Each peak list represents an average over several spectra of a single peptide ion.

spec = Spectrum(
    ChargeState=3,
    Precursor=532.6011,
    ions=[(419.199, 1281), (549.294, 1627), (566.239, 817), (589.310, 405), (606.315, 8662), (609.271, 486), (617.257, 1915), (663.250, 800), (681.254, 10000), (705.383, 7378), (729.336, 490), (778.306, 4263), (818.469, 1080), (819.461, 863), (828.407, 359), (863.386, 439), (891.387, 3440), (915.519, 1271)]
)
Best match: RFDM(+15.99)DPLVGPFGTK
Estimated confidence: very high, 99%
Other possibilities: -
Modified residues: oxidation on M4
Molecular formula: C72H110N18O21S
Calculated monoisotopic mass: 1594.7814 Da
Bond coverage: 7 of 13
Peak assignments:
419.199: b3
549.294: y5
566.239: b4
606.315: y6
617.257: b5-CH4SO
663.250: b5-H2O
681.254: b5
705.383: y7
778.306: b6
818.469: y8
819.461: y8 M+1
863.386: a7
891.387: b7
915.519: y9

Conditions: organism=Zea mays. Fragmentation mode: CID.